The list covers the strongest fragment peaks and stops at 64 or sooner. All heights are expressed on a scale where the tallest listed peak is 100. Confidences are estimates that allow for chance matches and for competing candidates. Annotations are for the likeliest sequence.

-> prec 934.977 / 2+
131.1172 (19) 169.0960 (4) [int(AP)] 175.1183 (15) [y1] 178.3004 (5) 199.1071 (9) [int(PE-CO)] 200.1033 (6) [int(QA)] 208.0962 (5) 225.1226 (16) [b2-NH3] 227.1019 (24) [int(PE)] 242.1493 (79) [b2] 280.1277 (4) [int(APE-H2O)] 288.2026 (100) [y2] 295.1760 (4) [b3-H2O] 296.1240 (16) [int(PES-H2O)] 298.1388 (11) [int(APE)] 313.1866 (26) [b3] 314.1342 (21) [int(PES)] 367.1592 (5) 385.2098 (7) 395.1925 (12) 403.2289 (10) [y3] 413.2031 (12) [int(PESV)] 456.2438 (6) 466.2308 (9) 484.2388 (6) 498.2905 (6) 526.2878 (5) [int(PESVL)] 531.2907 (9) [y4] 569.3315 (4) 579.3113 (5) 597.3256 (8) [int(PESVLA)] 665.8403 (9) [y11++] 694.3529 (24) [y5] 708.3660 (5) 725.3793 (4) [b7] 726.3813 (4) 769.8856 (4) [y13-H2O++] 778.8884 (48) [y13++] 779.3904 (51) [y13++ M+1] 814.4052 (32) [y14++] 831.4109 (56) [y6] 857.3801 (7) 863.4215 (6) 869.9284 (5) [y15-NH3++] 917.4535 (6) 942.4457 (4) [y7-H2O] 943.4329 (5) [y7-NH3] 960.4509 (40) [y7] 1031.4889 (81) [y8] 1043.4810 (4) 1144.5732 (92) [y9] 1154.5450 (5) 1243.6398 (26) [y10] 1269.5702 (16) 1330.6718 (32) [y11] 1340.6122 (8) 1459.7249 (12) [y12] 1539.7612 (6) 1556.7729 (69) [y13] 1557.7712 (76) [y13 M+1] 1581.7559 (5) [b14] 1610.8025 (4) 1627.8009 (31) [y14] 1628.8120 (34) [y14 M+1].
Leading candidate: LQAPESVLAEHYQDLR 99%
Chemical formula: C82H129N23O27 | Calculated mass: 1867.9428 Da | Matched intensity: 88% | Protein: Nucleoside diphosphate kinase, mitochondrial (NME4, O00746) | Organism: Homo sapiens | Neutral mass: 1867.939 Da | Specificity: one end was not made by the enzyme | Stretches of unproven order: L1-Q2

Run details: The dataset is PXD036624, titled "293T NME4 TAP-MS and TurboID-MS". The sample under study is from Homo sapiens. The sample: strain: HEK293T; material: cells; treatment: bait: NME4. For digestion, trypsin was used. The peptide ions were fragmented by HCD; the mass spectrometer was Q Exactive HF.